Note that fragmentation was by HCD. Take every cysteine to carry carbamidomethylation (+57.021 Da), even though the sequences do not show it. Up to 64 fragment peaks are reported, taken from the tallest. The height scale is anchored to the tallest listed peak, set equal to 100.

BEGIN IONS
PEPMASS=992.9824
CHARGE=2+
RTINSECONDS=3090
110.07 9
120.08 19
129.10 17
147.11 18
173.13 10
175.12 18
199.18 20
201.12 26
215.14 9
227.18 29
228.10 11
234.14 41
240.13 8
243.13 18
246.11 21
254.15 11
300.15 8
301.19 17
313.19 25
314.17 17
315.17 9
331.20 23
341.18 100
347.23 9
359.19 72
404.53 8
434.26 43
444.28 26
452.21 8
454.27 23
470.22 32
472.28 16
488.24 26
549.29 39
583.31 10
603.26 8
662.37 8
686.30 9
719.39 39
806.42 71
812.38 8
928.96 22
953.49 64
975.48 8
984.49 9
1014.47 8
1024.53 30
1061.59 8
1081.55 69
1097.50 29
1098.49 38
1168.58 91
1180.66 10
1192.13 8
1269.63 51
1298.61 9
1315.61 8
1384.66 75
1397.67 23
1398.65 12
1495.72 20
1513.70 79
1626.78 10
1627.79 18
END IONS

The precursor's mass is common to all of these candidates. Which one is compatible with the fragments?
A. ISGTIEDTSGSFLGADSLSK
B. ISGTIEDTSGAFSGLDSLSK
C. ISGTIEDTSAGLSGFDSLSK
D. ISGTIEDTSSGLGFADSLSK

B fits best. Match counts for b and y ions: 15 for A, 19 for B, 16 for C and 14 for D.

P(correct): 99%
Peak annotations: 147.11: y1 | 234.14: y2 | 347.23: y3 | 434.26: y4 | 549.29: y5 | 662.37: y6 | 719.39: y7 | 806.42: y8 | 953.49: y9 | 1024.53: y10 | 1081.55: y11 | 1168.58: y12 | 1269.63: y13 | 1384.66: y14 | 1513.70: y15 | 1626.78: y16 | 201.12: b2 | 359.19: b4 | 472.28: b5 | 129.10: y1-H2O | 240.13: b3-H2O | 341.18: b4-H2O | 454.27: b5-H2O | 583.31: b6-H2O | 1014.47: b11-H2O | 173.13: a2 | 331.20: a4 | 444.28: a5 | 215.14: int. TI | 228.10: int. SGT-H2O | 243.13: int. IE | 246.11: int. SGT | 120.08: immonium F | 1627.79: y16 isotope